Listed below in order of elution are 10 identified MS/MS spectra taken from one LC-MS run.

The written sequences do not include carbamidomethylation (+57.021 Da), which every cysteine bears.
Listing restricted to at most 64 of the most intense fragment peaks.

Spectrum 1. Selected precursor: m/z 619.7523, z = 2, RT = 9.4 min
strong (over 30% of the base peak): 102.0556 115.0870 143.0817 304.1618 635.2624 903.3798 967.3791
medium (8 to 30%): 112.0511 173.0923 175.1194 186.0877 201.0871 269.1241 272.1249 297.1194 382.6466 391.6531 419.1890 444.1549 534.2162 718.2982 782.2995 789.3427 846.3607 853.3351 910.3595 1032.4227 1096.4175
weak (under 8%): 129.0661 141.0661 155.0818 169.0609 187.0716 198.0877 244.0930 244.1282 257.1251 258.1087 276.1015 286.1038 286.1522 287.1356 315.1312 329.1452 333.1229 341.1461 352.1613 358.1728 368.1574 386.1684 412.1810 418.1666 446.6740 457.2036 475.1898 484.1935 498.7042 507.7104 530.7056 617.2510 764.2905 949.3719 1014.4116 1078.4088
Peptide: AAEGGAM[Oxidation]TDDER
Estimated probability: 0.99
Formula: C46H75N15O23S
Error: +1.6 ppm
Bond coverage: 10 of 11
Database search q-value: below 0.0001
Neutral mass: 1237.490 Da
What each peak is: 102.0556 = immonium E, 115.0870 = a2, 129.0661 = int GA, 143.0817 = b2, 169.0609 = int EG-H2O, 173.0923 = int AE-CO, 175.1194 = y1, 186.0877 = int GGA, 187.0716 = int EG, 201.0871 = int AE, 244.0930 = int EGG, 244.1282 = a3, 258.1087 = int AEG, 272.1249 = b3, 276.1015 = int GAM[Oxidation], 286.1522 = y2-H2O, 287.1356 = y2-NH3, 304.1618 = y2, 315.1312 = int AEGG, 329.1452 = b4, 333.1229 = int GGAM[Oxidation], 358.1728 = a5, 368.1574 = b5-H2O, 382.6466 = y6-H2O++, 386.1684 = b5, 391.6531 = y6++, 418.1666 = y7-H2O++, 419.1890 = y3, 446.6740 = y8-H2O++, 457.2036 = b6, 475.1898 = y9-H2O++, 484.1935 = y9++, 534.2162 = y4, 617.2510 = y5-H2O, 635.2624 = y5, 718.2982 = y6-CH4SO, 764.2905 = y6-H2O, 782.2995 = y6, 789.3427 = y7-CH4SO, 846.3607 = y8-CH4SO, 853.3351 = y7, 903.3798 = y9-CH4SO, 910.3595 = y8, 949.3719 = y9-H2O, 967.3791 = y9, 1032.4227 = y10-CH4SO, 1078.4088 = y10-H2O, 1096.4175 = y10

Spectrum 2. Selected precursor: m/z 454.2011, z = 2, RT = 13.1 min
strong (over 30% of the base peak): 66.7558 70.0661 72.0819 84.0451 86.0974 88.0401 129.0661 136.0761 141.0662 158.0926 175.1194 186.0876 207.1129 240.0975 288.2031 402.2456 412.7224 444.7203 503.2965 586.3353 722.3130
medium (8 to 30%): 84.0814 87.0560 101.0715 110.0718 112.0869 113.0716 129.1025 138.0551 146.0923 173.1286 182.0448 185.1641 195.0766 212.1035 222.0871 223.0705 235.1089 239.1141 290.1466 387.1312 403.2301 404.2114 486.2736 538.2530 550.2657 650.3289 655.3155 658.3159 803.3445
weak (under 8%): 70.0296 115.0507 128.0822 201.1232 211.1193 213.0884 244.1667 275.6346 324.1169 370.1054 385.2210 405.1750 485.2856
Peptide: NAGDM[Oxidation]IDR
Estimated probability: 0.99
Formula: C34H58N12O15S
Error: +1.2 ppm
Bond coverage: 5 of 7
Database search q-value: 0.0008
Neutral mass: 906.388 Da
What each peak is: 86.0974 = immonium L/I, 87.0560 = a1, 88.0401 = immonium D, 112.0869 = immonium R-NH3, 158.0926 = a2, 175.1194 = y1, 186.0876 = b2, 275.6346 = y4++, 290.1466 = y2, 385.2210 = y3-H2O, 403.2301 = y3, 550.2657 = y4, 658.3159 = y6-CH4SO, 722.3130 = y6

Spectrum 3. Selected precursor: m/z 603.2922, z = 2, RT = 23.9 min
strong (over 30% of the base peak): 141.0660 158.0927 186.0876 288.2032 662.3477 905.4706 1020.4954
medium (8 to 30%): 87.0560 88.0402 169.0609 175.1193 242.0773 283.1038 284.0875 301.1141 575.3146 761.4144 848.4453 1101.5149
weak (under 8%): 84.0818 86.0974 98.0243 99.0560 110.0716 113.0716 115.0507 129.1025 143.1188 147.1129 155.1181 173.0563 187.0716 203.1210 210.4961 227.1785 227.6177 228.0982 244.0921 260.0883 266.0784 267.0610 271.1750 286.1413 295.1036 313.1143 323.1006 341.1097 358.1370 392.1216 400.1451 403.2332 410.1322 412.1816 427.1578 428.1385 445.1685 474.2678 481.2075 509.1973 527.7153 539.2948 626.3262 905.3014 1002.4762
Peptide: NADGSVSTADLR
Estimated probability: 0.99
Formula: C47H80N16O21
Error: +1.2 ppm
Bond coverage: 10 of 11
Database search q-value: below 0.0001
Neutral mass: 1204.570 Da
What each peak is: 86.0974 = immonium L/I, 87.0560 = a1, 88.0402 = immonium D, 158.0927 = a2, 169.0609 = b2-NH3, 173.0563 = int DG, 175.1193 = y1, 186.0876 = b2, 187.0716 = int AD, 242.0773 = int DGS-H2O, 244.0921 = int ADG, 260.0883 = int DGS, 271.1750 = y2-NH3, 283.1038 = b3-H2O, 284.0875 = b3-NH3, 288.2032 = y2, 301.1141 = b3, 341.1097 = b4-NH3, 358.1370 = b4, 403.2332 = y3, 427.1578 = b5-H2O, 428.1385 = b5-NH3, 445.1685 = b5, 474.2678 = y4, 575.3146 = y5, 662.3477 = y6, 761.4144 = y7, 848.4453 = y8, 905.4706 = y9, 1020.4954 = y10

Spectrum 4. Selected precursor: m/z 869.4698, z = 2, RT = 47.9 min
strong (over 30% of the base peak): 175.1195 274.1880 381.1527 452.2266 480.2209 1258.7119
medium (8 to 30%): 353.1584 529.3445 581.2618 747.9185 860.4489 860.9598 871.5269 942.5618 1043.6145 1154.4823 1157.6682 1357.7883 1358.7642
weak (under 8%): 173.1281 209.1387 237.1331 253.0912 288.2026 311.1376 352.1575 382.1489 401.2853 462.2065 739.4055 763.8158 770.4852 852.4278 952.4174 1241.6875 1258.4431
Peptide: GADHVTNTATQIQIIR
Estimated probability: 0.99
Formula: C73H124N24O25
Error: +4.7 ppm
Bond coverage: 12 of 15
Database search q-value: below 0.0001
Neutral mass: 1736.925 Da
What each peak is: 175.1195 = y1, 209.1387 = int HV-CO, 237.1331 = int HV, 253.0912 = int DH, 288.2026 = y2, 353.1584 = a4, 381.1527 = b4, 401.2853 = y3, 452.2266 = a5, 462.2065 = b5-H2O, 480.2209 = b5, 529.3445 = y4, 581.2618 = b6, 739.4055 = y13-NH3++, 747.9185 = y13++, 770.4852 = y6, 860.4489 = parent-H2O++, 860.9598 = parent-NH3++, 871.5269 = y7, 942.5618 = y8, 1043.6145 = y9, 1157.6682 = y10, 1241.6875 = y11-NH3, 1258.7119 = y11, 1357.7883 = y12

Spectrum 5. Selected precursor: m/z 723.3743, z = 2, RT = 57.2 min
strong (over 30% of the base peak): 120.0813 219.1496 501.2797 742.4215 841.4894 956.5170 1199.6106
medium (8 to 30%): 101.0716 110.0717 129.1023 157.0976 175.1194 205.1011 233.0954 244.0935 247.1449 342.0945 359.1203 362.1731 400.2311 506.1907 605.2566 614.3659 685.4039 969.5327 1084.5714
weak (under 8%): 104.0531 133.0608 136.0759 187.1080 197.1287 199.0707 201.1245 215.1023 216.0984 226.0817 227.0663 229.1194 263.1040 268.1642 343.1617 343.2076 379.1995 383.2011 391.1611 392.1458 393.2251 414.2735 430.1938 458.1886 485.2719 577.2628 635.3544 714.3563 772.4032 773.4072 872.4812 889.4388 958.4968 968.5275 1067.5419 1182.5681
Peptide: VFDQDVGALTGPAR
Estimated probability: 0.99
Formula: C63H100N18O21
Error: +2.1 ppm
Bond coverage: 11 of 13
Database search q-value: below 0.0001
Neutral mass: 1444.734 Da
What each peak is: 101.0716 = immonium Q, 120.0813 = immonium F, 129.1023 = int VG-CO, 157.0976 = int VG, 175.1194 = y1, 187.1080 = int DV-CO, 215.1023 = int DV, 216.0984 = int DQ-CO, 219.1496 = a2, 244.0935 = int DQ, 247.1449 = b2, 263.1040 = int FD, 343.1617 = int QDV, 343.2076 = y3, 359.1203 = int DQD, 362.1731 = b3, 383.2011 = y4-NH3, 391.1611 = int FDQ, 400.2311 = y4, 458.1886 = int DQDV, 501.2797 = y5, 506.1907 = int FDQD, 577.2628 = a5, 605.2566 = b5, 614.3659 = y6, 685.4039 = y7, 742.4215 = y8, 841.4894 = y9, 956.5170 = y10, 1067.5419 = y11-NH3, 1084.5714 = y11, 1182.5681 = b12-H2O, 1199.6106 = y12

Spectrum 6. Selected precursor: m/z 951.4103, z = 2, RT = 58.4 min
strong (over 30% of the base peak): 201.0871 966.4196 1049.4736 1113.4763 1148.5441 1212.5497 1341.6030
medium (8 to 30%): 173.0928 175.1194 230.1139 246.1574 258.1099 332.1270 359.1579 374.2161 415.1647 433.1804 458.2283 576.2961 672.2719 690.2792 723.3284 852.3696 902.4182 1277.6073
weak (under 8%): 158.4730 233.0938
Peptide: AEMTQEVFNEM[Oxidation]MAQAR
Estimated probability: 0.90
Runners-up: AEMTQEVFNEMM[Oxidation]AQAR (prob. 0.10)
Formula: C77H124N22O28S3
Error: -3.0 ppm
Bond coverage: 13 of 15
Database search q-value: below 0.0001
Neutral mass: 1900.806 Da
What each peak is, taking the likeliest candidate: 173.0928 = a2, 175.1194 = y1, 201.0871 = b2, 230.1139 = int TQ, 246.1574 = y2, 258.1099 = int QE, 332.1270 = b3, 359.1579 = int TQE, 374.2161 = y3, 415.1647 = b4-H2O, 433.1804 = b4, 458.2283 = int TQEV, 576.2961 = y5, 672.2719 = b6-H2O, 690.2792 = b6, 723.3284 = y6, 852.3696 = y7, 902.4182 = y8-CH4SO, 966.4196 = y8, 1113.4763 = y9, 1212.5497 = y10, 1341.6030 = y11

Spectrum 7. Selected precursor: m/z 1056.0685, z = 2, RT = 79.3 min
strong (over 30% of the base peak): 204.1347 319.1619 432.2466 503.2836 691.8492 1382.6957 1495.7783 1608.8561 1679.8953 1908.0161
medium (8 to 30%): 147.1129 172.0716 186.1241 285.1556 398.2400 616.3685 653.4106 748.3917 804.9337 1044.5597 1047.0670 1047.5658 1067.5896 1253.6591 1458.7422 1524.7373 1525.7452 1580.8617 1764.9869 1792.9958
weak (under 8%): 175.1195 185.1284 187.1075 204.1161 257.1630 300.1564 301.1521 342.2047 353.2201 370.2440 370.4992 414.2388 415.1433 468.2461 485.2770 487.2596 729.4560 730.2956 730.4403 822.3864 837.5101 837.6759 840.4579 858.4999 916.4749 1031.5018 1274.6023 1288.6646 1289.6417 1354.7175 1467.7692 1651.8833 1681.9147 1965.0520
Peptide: GNLIVRPSTEGEELLALDGK
Estimated probability: 0.99
Formula: C91H155N25O32
Error: -2.2 ppm
Bond coverage: 13 of 19
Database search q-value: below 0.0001
Neutral mass: 2110.122 Da
What each peak is: 147.1129 = y1, 172.0716 = b2, 185.1284 = int LA, 186.1241 = y2-H2O, 187.1075 = y2-NH3, 204.1347 = y2, 257.1630 = a3, 285.1556 = b3, 300.1564 = int ALD, 301.1521 = y3-H2O, 319.1619 = y3, 370.2440 = a4, 398.2400 = b4, 414.2388 = y4-H2O, 432.2466 = y4, 485.2770 = y5-H2O, 503.2836 = y5, 616.3685 = y6, 653.4106 = b6, 691.8492 = b13++, 729.4560 = y7, 748.3917 = b14++, 804.9337 = b15++, 840.4579 = b16++, 858.4999 = y8, 1044.5597 = y10, 1047.0670 = parent-H2O++, 1047.5658 = parent-NH3++, 1067.5896 = b10, 1253.6591 = b12, 1382.6957 = b13, 1458.7422 = y14, 1495.7783 = b14, 1580.8617 = a15, 1608.8561 = b15, 1679.8953 = b16, 1764.9869 = a17, 1792.9958 = b17, 1908.0161 = b18, 1965.0520 = b19

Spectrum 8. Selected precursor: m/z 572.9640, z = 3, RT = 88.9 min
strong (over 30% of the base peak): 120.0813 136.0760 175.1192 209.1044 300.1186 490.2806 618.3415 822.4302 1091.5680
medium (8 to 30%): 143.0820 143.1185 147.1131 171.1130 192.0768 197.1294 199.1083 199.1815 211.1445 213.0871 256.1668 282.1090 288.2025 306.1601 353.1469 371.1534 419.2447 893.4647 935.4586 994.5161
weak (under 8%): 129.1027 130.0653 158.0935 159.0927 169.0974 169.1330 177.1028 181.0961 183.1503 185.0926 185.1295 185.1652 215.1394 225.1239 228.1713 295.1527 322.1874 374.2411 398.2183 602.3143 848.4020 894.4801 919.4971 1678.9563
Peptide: AAIPDSAPTAGFQALMR
Estimated probability: 0.99
Formula: C75H121N21O23S
Error: +2.1 ppm
Bond coverage: 11 of 16
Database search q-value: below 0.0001
Neutral mass: 1715.870 Da
What each peak is: 120.0813 = immonium F, 143.0820 = b2, 158.0935 = y1-NH3, 169.0974 = int AP, 171.1130 = int PT-CO, 175.1192 = y1, 181.0961 = int PT-H2O, 183.1503 = int IP-CO, 185.0926 = int PD-CO, 185.1295 = int AI, 199.1083 = int PT, 211.1445 = int IP, 213.0871 = int PD, 228.1713 = a3, 256.1668 = b3, 282.1090 = int PDS-H2O, 300.1186 = int PDS, 306.1601 = y2, 419.2447 = y3, 490.2806 = y4, 618.3415 = y5, 822.4302 = y7, 893.4647 = y8, 994.5161 = y9, 1091.5680 = y10

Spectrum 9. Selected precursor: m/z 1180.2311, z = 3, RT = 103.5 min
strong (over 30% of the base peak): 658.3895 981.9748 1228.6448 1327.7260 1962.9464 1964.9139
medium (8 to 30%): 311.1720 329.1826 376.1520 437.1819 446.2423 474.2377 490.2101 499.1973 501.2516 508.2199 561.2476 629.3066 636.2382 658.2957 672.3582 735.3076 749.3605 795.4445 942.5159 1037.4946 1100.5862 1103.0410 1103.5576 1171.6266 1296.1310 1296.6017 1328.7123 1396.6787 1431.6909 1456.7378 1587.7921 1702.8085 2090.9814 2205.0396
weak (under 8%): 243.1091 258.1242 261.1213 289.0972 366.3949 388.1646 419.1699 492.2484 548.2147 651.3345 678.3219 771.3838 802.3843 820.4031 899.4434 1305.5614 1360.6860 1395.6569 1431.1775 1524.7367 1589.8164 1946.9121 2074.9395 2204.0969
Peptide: LQSYWAAQGCAVLQPYDMEVGAGTFHPATTLR
Estimated probability: 0.99
Formula: C158H236N42O47S2
Error: -2.7 ppm
Bond coverage: 19 of 31
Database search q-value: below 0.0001
Neutral mass: 3537.671 Da
What each peak is: 258.1242 = int WA, 261.1213 = int PY, 289.0972 = int GCA, 311.1720 = b3-H2O, 329.1826 = b3, 376.1520 = int PYD, 388.1646 = int GCAV, 419.1699 = int SYW-H2O, 437.1819 = int SYW, 474.2377 = b4-H2O, 492.2484 = b4, 508.2199 = int SYWA, 636.2382 = int PYDME, 658.3895 = y6, 678.3219 = b5, 735.3076 = int PYDMEV, 749.3605 = b6, 795.4445 = y7, 802.3843 = b7-H2O, 820.4031 = b7, 942.5159 = y8, 981.9748 = y18++, 1037.4946 = y19-NH3++, 1100.5862 = y10, 1171.6266 = y11, 1228.6448 = y12, 1296.1310 = y24++, 1327.7260 = y13, 1395.6569 = y26++, 1431.1775 = y27++, 1431.6909 = b13-NH3, 1456.7378 = y14, 1587.7921 = y15, 1702.8085 = y16, 1962.9464 = y18, 2090.9814 = y19, 2204.0969 = y20

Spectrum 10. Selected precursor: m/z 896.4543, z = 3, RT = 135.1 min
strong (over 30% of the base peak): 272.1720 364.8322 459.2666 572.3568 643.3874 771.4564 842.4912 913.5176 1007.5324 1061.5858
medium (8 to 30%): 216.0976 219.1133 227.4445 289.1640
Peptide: AGWSVGDLDLVEANEAFAAQAIAVNR
Estimated probability: 0.90
Formula: C118H183N33O39
Error: +2.2 ppm
Bond coverage: 7 of 25
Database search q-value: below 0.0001
Neutral mass: 2686.341 Da
What each peak is: 219.1133 = int AF, 289.1640 = y2, 459.2666 = y4, 572.3568 = y5, 643.3874 = y6, 771.4564 = y7, 842.4912 = y8, 913.5176 = y9

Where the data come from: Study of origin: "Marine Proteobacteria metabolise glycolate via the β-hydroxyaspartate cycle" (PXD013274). The biological material was derived from Paracoccus denitrificans PD1222. The study asks how marine Proteobacteria assimilate glyoxylate derived from glycolate, and proposes the β-hydroxyaspartate cycle. The proteome of Paracoccus denitrificans grown on glycolate was compared with growth on succinate, with four replicate cultures per carbon source. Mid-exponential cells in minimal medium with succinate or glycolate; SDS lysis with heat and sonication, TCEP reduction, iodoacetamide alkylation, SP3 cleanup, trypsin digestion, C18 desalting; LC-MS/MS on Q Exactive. Conditions of this sample: strain: PD1222; material: cells; time: mid-exponential phase; extract: SDS lysate, tryptic peptides (SP3). Digest: trypsin. Which instrument? Q Exactive.